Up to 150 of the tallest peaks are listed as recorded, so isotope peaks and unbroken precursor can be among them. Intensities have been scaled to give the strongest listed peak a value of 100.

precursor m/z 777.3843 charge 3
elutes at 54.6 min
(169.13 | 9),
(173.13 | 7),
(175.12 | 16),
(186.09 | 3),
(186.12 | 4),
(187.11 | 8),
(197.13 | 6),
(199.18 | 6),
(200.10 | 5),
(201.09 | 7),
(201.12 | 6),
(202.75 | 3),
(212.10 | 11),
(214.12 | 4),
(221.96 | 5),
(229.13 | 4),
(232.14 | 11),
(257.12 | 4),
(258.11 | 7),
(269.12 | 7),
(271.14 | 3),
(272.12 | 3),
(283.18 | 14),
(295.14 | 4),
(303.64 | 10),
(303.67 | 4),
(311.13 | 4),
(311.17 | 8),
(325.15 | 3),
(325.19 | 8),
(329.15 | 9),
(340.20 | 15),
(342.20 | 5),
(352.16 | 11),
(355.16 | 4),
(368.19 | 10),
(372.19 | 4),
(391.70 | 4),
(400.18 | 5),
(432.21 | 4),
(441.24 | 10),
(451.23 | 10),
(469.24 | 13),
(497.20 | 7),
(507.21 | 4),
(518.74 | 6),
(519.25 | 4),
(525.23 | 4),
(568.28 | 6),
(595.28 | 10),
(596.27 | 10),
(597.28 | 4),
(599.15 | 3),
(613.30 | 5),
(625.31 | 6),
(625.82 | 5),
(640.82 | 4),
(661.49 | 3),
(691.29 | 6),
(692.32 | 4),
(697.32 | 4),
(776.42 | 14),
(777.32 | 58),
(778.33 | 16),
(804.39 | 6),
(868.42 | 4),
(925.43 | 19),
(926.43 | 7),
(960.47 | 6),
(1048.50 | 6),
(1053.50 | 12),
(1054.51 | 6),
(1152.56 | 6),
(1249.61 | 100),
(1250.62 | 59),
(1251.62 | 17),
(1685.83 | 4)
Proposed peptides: {"GAEAANVTGPGGVPVQGSK(cm)YAADR": "leaning"}
Ion assignments: 1249.61 y11, 1250.62 y11 iso1, 925.43 b11, 1251.62 y11 iso2, 175.12 y1, 469.24 int(PVQGS), 1053.50 y9, 212.10 int(GPG), 595.28 y5, 596.27 b7-NH3, 329.15 b4, 169.13 int(VP-CO), 311.17 int(PGGV), 325.19 int(PVQ), 926.43 b11 iso1, 173.13 int(VT-CO), 258.11 b3, 201.09 int(AE), 497.20 b6-NH3, 269.12 int(GPGG), 1152.56 y10, 625.31 y11^2+, 201.12 int(VT), 1054.51 y9 iso1, 518.74 y9-NH3^2+, 197.13 int(VP), 625.82 y11^2+ iso1, 400.18 b5, 613.30 b7, 257.12 int(AAN), 372.19 a5, 311.13 b4-H2O, 214.12 int(NV), 597.28 b7-NH3 iso1, 186.12 int(NV-CO), 697.32 b8-NH3, 432.21 y4, 868.42 b10, 186.09 int(AN), 272.12 int(AEA)

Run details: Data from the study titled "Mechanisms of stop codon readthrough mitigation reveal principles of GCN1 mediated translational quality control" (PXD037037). Species in the dataset: Caenorhabditis elegans and Homo sapiens. The digest was prepared with trypsin. Fragment spectra were generated by HCD and measured on Q Exactive HF.